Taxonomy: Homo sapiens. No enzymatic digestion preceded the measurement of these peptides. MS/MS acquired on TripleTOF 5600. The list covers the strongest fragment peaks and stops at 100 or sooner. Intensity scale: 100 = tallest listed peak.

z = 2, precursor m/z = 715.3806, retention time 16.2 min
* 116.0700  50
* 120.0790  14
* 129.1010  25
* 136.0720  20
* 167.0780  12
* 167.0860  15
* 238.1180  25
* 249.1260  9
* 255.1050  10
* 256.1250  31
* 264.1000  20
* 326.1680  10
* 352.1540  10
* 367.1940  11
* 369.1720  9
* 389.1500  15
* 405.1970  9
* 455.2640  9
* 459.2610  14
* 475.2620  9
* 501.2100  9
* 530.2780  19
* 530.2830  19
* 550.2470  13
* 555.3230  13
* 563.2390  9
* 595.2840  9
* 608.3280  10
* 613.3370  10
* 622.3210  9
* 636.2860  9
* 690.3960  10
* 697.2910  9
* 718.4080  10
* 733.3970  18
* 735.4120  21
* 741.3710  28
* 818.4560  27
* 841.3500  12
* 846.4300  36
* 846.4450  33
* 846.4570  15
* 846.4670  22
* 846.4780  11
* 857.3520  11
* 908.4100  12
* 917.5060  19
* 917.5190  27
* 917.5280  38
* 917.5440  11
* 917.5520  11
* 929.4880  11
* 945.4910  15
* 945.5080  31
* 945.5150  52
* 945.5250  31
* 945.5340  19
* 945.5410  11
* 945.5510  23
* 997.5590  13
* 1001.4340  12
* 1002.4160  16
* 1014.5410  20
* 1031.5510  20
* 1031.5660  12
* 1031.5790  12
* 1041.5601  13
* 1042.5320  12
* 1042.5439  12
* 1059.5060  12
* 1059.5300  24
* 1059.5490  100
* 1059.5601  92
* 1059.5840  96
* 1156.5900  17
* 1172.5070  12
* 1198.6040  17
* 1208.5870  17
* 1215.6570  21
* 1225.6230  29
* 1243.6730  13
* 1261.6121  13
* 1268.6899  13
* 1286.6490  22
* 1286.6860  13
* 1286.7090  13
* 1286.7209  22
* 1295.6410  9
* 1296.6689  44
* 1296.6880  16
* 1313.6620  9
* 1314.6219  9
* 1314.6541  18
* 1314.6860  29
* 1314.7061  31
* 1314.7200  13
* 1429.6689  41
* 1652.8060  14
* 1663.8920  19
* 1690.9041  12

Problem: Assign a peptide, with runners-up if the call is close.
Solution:
1) LGLRDYQVNPSAP (prob. 0.99)

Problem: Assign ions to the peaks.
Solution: {"y1": 116.0700, "b5": 555.3230, "b6": 718.4080, "b7": 846.4450, "b8": 945.5150, "b9": 1059.5601, "b9^2": 530.2830, "b10": 1156.5900, "b11": 1243.6730, "b11^2": 622.3210, "b12": 1314.6860, "y3-H2O": 256.1250, "b9-H2O": 1041.5601, "b9-NH3": 1042.5320, "b11-H2O": 1225.6230, "b11-H2O^2": 613.3370, "b12-H2O": 1296.6689, "a6": 690.3960, "a7": 818.4560, "a8": 917.5190, "a9": 1031.5660, "a11": 1215.6570, "a12": 1286.6860}

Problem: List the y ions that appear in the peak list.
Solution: y1.

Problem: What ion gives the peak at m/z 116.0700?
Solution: m/z 116.0700 = y1; the last residue (P), charge 1+.